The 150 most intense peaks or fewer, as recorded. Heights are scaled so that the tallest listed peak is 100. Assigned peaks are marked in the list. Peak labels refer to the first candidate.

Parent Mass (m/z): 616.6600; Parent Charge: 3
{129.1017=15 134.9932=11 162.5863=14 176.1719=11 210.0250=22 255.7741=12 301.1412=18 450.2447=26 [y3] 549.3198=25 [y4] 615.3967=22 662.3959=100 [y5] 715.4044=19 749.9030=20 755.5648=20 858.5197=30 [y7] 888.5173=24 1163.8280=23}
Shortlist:
1. LDMSDLLSDPVLVFQR | 0.90
Mods: none
Chemical formula: C82H134N20O26S
Theoretical neutral mass: 1846.9499 Da
Error: +4.5 ppm
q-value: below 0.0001
Observed mass: 1846.958 Da

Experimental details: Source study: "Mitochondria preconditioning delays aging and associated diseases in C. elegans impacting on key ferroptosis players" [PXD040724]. The analysed material came from Caenorhabditis elegans. Proteins were proteolysed with trypsin. The peptides were measured on Q Exactive.